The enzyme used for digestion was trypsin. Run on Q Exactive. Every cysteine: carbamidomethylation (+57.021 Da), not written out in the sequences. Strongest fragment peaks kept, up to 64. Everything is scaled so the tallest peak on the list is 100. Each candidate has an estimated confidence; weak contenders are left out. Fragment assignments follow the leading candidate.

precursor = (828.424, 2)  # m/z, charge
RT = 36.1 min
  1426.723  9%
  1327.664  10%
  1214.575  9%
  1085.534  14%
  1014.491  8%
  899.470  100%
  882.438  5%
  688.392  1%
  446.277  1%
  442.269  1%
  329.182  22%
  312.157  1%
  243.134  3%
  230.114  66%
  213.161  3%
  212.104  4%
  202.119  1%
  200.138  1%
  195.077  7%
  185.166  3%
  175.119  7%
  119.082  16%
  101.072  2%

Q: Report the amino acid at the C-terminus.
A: Arginine (R).

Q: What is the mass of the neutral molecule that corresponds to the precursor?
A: The value is 1654.833 Da, the product of (m/z − 1.00728) and 2.

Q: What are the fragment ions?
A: 101.072 immonium Q, 175.119 y1+, 185.166 internal VI-CO, 202.119 a2+, 212.104 b2-H2O+, 213.161 internal VI, 230.114 b2+, 243.134 internal IE, 312.157 b3-NH3+, 329.182 b3+, 442.269 b4+, 446.277 y4+, 882.438 y8-NH3+, 899.470 y8+, 1014.491 y9+, 1085.534 y10+, 1214.575 y11+, 1327.664 y12+, 1426.723 y13+

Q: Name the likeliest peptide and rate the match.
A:
#1 TQVIEADPNNQTGLR: 0.99